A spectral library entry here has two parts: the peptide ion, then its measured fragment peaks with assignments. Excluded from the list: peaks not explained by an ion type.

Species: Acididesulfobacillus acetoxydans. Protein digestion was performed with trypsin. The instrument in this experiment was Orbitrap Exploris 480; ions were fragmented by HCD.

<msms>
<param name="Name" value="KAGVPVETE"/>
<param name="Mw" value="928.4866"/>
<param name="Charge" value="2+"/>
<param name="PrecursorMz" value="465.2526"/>
<masses>101.108 102.056 130.051 148.061 169.134 197.130 200.140 227.146 231.099 249.110 326.173 328.236 356.231 360.143 378.157 427.221 453.286 456.248 524.358 552.353 556.263 574.274 653.403 663.389 681.397 764.437 782.445</masses>
<heights>39 395 199 999 170 178 37 94 304 954 333 187 640 124 42 113 175 145 176 541 254 212 197 59 725 73 148</heights>
<annotation>"a1" "immonium E" "y1-H2O" "y1" "VP-CO internal" "VP internal" "b2" "b5++" "y2-H2O" "y2" "PVE internal" "a4" "b4" "y3-H2O" "y3" "PVET internal" "b5" "p-H2O++" "a6" "b6" "y5-H2O" "y5" "a7" "b7-H2O" "b7" "b8-H2O" "b8"</annotation>
</msms>
Conf.: secure

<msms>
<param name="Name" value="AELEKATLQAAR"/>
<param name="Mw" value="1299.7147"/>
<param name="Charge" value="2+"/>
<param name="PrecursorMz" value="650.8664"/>
<masses>173.094 175.120 201.088 246.157 314.171 429.763 443.217 445.261 485.287 494.290 550.827 558.345 615.350 641.381 642.369 659.386 730.437 858.522 987.567 1100.666</masses>
<heights>128 251 478 69 226 221 100 134 72 138 375 118 87 81 340 543 999 605 352 136</heights>
<annotation>"a2" "y1" "b2" "y2" "b3" "y8++" "b4" "y4" "y9-H2O++" "y9++" "y10++" "y5" "y11++" "y6-H2O" "y6-NH3" "y6" "y7" "y8" "y9" "y10"</annotation>
</msms>
Conf.: secure